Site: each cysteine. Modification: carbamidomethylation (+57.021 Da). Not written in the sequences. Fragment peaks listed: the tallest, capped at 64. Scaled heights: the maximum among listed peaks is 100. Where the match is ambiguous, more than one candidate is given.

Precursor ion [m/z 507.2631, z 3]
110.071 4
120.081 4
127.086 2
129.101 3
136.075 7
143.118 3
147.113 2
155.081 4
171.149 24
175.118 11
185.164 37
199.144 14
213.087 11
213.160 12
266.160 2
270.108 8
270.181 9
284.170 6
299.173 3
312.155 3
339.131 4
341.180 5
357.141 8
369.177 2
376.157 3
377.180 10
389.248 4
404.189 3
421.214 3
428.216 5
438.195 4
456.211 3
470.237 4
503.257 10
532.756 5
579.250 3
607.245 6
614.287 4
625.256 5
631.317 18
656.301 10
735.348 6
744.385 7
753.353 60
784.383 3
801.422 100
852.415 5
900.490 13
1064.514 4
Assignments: 147.11 y1 +K | 284.17 y2 +H | 470.24 y4 +GE | 656.30 y6 +GE | 753.35 y7 +P | 377.18 y7^2+ | 852.42 y8 +V | 1064.51 y10 +PD | 532.76 y10^2+ | 199.14 b2 +VV | 129.10 y1-H2O | 266.16 y2-H2O | 735.35 y7-H2O | 171.15 a2 | 270.11 internal GPD | 312.16 internal PDV | 357.14 internal SGPD | 369.18 internal GPDV | 607.25 internal PGEGEH | 110.07 imm(H)
First choice: VVLSGPDVPGEGEHK [99%]
Modifications: none
Elemental formula: C66H106N18O23
Backbone bonds with an ion: 8 of 14
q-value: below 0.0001
Precursor neutral mass: 1518.767 Da
Residues whose order the peaks leave open: L3-G5, P6-D7, G10-E11, G12-E13
Likely also present: IVGLQVNDR, 2+, precursor 507.29. Ions: 175.12 y1 | 213.16 b2 | 270.18 b3 | 404.19 y3 | 503.26 y4 | 631.32 y5 | 801.42 y7 | 900.49 y8

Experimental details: Sample organism: Toxoplasma gondii ME49. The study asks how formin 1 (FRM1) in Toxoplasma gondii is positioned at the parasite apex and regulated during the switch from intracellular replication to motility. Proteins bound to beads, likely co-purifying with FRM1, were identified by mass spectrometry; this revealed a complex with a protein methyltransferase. The peptides come from proteins digested with trypsin. What were the spectra measured on? Orbitrap Eclipse.